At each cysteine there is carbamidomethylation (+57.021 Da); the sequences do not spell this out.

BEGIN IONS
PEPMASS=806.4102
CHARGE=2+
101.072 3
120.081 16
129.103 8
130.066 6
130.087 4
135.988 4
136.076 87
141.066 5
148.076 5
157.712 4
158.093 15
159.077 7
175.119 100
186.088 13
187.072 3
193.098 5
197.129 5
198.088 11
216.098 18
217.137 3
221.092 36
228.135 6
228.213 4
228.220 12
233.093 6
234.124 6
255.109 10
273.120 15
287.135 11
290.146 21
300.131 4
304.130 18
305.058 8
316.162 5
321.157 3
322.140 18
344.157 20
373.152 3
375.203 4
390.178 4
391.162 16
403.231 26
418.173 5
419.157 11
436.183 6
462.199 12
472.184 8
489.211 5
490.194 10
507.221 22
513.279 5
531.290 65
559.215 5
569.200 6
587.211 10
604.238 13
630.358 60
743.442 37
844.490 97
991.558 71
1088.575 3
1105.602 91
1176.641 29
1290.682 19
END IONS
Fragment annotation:
175.119  y1
290.146  y2
403.231  y3
531.290  y4
630.358  y5
743.442  y6
844.490  y7
991.558  y8
1105.602  y9
1176.641  y10
1290.682  y11
221.092  b2
322.140  b3
436.183  b4
507.221  b5
158.093  y1-NH3
273.120  y2-NH3
513.279  y4-H2O
1088.575  y9-NH3
304.130  b3-H2O
418.173  b4-H2O
419.157  b4-NH3
489.211  b5-H2O
490.194  b5-NH3
604.238  b6-NH3
193.098  a2
141.066  int. GT-H2O
159.077  int. GT
186.088  int. NA
198.088  int. TN-H2O
216.098  int. TN
228.135  int. VQ
287.135  int. TNA
300.131  int. NAN
344.157  int. GTNA
101.072  immonium Q
120.081  immonium F
136.076  immonium Y
Suggested sequence: YGTNANFTLVQLDR (confident)
Molecular formula: C71H110N20O23
Theoretical neutral mass: 1610.8053 Da
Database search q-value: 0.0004
Measured neutral mass: 1610.806 Da

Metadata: The biological source of the sample is Mus musculus. Digest: trypsin. Run on Q Exactive HF. Note that fragments of known charge are reported as if singly charged.